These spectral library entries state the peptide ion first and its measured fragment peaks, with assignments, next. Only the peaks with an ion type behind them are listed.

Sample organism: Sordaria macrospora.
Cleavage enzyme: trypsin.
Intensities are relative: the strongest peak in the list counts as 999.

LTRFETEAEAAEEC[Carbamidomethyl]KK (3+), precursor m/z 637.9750
143.082, int 36 [int AA]
147.112, int 203 [y1]
173.092, int 104 [int EA-CO]
187.144, int 72 [a2]
201.087, int 199 [int EA]
213.086, int 39 [int ET-H2O]
231.097, int 82 [int ET]
275.206, int 58 [y2]
277.116, int 35 [int FE]
289.133, int 150 [int C[Carbamidomethyl]K]
312.118, int 40 [int EAE-H2O]
330.128, int 37 [int EAE]
338.159, int 62 [y5-H2O++]
371.239, int 59 [b3]
382.683, int 161 [y6++]
418.203, int 211 [y7++]
430.216, int 81 [b7-H2O++]
435.239, int 179 [y3]
439.224, int 138 [b7++]
473.718, int 129 [y8-H2O++]
474.742, int 180 [b8++]
482.721, int 70 [y8++]
518.241, int 59 [y9++]
530.259, int 42 [b9-H2O++]
539.264, int 135 [b9++]
546.266, int 77 [y4-H2O]
564.280, int 269 [y4]
574.778, int 59 [b10++]
647.350, int 235 [b5]
675.311, int 121 [y5-H2O]
693.319, int 420 [y5]
730.393, int 97 [b6-H2O]
746.346, int 37 [y6-H2O]
748.398, int 219 [b6]
764.358, int 939 [y6]
835.396, int 999 [y7]
840.876, int 68 [y14-NH3++]
849.393, int 496 [y14++]
877.441, int 940 [b7]
899.908, int 47 [y15++]
930.462, int 145 [b8-H2O]
946.430, int 114 [y8-H2O]
948.477, int 749 [b8]
964.438, int 399 [y8]
1035.470, int 199 [y9]
1049.524, int 106 [a9]
1077.519, int 648 [b9]
1148.553, int 124 [b10]
Conf.: firm

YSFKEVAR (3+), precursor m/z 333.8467
72.081, int 60 [imm V]
84.081, int 102 [imm K-NH3]
120.081, int 112 [imm F]
136.076, int 999 [imm Y]
158.092, int 20 [y1-NH3]
175.119, int 117 [y1]
207.112, int 347 [int SF-CO]
223.108, int 59 [a2]
229.129, int 30 [y2-NH3]
235.107, int 44 [int SF]
246.156, int 157 [y2]
251.103, int 15 [b2]
276.170, int 24 [int FK]
293.170, int 29 [y5-NH3++]
301.683, int 67 [y5++]
345.224, int 159 [y3]
375.216, int 24 [y6++]
418.734, int 71 [y7++]
456.255, int 50 [y4-H2O]
474.267, int 436 [y4]
492.243, int 17 [int SFKE]
602.361, int 332 [y5]
Conf.: firm

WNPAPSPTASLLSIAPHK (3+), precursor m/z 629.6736
141.102, int 225 [int PA-CO]
147.113, int 99 [y1]
157.097, int 45 [int PS-CO]
159.091, int 764 [imm W]
169.097, int 261 [int PA]
173.128, int 80 [int SL-CO]
185.092, int 172 [int PS]
199.179, int 154 [int LL-CO]
201.123, int 54 [int SL]
212.103, int 63 [int NP]
227.175, int 65 [int LL]
235.118, int 184 [int PH]
252.134, int 91 [int PTA-H2O]
254.150, int 188 [int ASL-H2O]
266.158, int 63 [y2-H2O]
270.145, int 48 [int PTA]
272.161, int 163 [int ASL]
283.141, int 32 [int NPA]
284.103, int 999 [b2-NH3]
284.170, int 150 [y2]
301.129, int 386 [b2]
353.179, int 56 [int PAPS]
363.211, int 53 [y3-H2O]
381.160, int 77 [b3-NH3]
381.224, int 731 [y3]
385.242, int 54 [int ASLL]
452.196, int 52 [b4-NH3]
452.259, int 342 [y4]
454.228, int 54 [int PSPTA]
565.343, int 198 [y5]
634.360, int 57 [y6-H2O]
652.378, int 636 [y6]
709.910, int 81 [y14++]
765.461, int 587 [y7]
878.540, int 128 [y8]
1036.602, int 230 [y10]
1234.711, int 969 [y12]
1418.781, int 70 [y14]
Conf.: firm

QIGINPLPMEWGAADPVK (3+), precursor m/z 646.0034
147.113, int 123 [y1]
159.092, int 295 [imm W]
169.133, int 104 [int PV-CO]
197.129, int 147 [int PV]
201.106, int 131 [int PM-CO]
214.154, int 66 [a2]
224.139, int 19 [b2-H2O]
228.134, int 22 [int IN]
229.100, int 140 [int PM]
242.149, int 70 [b2]
244.107, int 17 [int WG]
246.181, int 18 [y2]
261.090, int 27 [int ME]
285.155, int 65 [int GIN]
299.173, int 24 [b3]
325.186, int 32 [int INP]
343.234, int 547 [y3]
358.143, int 295 [int PME]
384.259, int 18 [a4]
395.230, int 41 [b4-NH3]
412.253, int 41 [b4]
413.213, int 16 [y8-H2O++]
458.258, int 61 [y4]
498.302, int 33 [a5]
508.289, int 255 [b5-H2O]
509.278, int 251 [b5-NH3]
526.298, int 999 [b5]
529.296, int 66 [y5]
600.333, int 104 [y6]
600.791, int 21 [y11++]
606.324, int 104 [b6-NH3]
623.350, int 200 [b6]
657.356, int 448 [y7]
718.426, int 35 [b7-H2O]
719.410, int 80 [b7-NH3]
736.431, int 126 [b7]
843.431, int 304 [y8]
954.457, int 32 [y9-H2O]
972.472, int 265 [y9]
1076.558, int 30 [b10-NH3]
1103.512, int 135 [y10]
1200.570, int 850 [y11]
Conf.: firm

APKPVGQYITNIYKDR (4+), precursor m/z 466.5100
136.076, int 608 [imm Y]
141.102, int 107 [a2]
169.098, int 55 [b2]
169.134, int 256 [int PV-CO]
175.119, int 271 [y1]
186.088, int 103 [int GQ]
187.145, int 48 [int IT-CO]
197.129, int 120 [int PV]
200.141, int 36 [int NI-CO]
215.140, int 60 [int IT]
216.099, int 146 [int TN]
226.155, int 356 [int PK]
228.135, int 18 [int NI]
249.160, int 375 [int YI-CO]
254.151, int 60 [int PVG]
277.155, int 122 [int YI]
279.183, int 25 [b3-H2O]
290.147, int 131 [y2]
291.155, int 22 [y4++]
292.130, int 20 [int QY]
297.193, int 70 [b3]
311.171, int 37 [int ITN-H2O]
329.184, int 53 [int ITN]
349.151, int 59 [int GQY]
382.206, int 103 [int PVGQ]
418.242, int 230 [y3]
446.729, int 28 [y7-NH3++]
455.245, int 441 [y7++]
492.247, int 24 [int YITN]
493.313, int 69 [b5]
511.786, int 277 [y8++]
522.948, int 24 [y13+++]
545.275, int 31 [int PVGQY]
550.335, int 99 [b6]
565.651, int 40 [y14+++]
581.305, int 801 [y4]
607.359, int 58 [int PKPVGQ]
648.835, int 105 [y10-NH3++]
660.388, int 33 [b7-H2O]
677.344, int 42 [y11-NH3++]
678.398, int 176 [b7]
685.863, int 104 [y11++]
694.393, int 309 [y5]
791.407, int 78 [y6-NH3]
808.432, int 634 [y6]
841.454, int 50 [b8]
891.470, int 30 [y7-H2O]
892.455, int 147 [y7-NH3]
909.482, int 999 [y7]
1022.569, int 212 [y8]
1185.620, int 418 [y9]
1549.790, int 93 [y13-NH3]
1566.832, int 464 [y13]
1774.957, int 116 [y15-NH3]
Conf.: firm